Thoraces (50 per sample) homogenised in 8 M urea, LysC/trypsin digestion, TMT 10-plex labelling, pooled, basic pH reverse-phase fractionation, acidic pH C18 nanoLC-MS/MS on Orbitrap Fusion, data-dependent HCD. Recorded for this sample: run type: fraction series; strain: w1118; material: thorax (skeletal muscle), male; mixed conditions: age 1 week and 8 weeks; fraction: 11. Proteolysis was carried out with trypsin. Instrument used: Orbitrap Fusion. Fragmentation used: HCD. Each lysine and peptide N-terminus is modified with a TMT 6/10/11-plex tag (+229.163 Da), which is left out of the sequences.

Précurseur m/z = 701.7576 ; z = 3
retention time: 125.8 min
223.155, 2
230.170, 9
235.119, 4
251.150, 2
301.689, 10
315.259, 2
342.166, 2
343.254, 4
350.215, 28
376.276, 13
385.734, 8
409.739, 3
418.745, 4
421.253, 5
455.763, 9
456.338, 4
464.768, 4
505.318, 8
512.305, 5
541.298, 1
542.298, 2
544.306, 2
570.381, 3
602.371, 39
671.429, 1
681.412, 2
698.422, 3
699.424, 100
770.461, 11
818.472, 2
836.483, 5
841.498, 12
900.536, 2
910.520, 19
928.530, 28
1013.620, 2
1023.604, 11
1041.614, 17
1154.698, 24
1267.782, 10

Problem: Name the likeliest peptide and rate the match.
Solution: LLNEAASILLHPPEK, probability 99%

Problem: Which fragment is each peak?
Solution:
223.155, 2 LH-CO internal
230.170, 9 tag ion
235.119, 4 HP internal
251.150, 2 LH internal
301.689, 10 y3^2
315.259, 2 a1
342.166, 2 none
343.254, 4 b1
350.215, 28 y4^2
376.276, 13 y1
385.734, 8 none
409.739, 3 y5-H2O^2
418.745, 4 y5^2
421.253, 5 none
455.763, 9 none
456.338, 4 b2
464.768, 4 none
505.318, 8 y2
512.305, 5 none
541.298, 1 none
542.298, 2 none
544.306, 2 none
570.381, 3 b3
602.371, 39 y3
671.429, 1 a4
681.412, 2 b4-H2O
698.422, 3 none
699.424, 100 b4
770.461, 11 b5
818.472, 2 y5-H2O
836.483, 5 y5
841.498, 12 b6
900.536, 2 a7
910.520, 19 b7-H2O
928.530, 28 b7
1013.620, 2 a8
1023.604, 11 b8-H2O
1041.614, 17 b8
1154.698, 24 b9
1267.782, 10 b10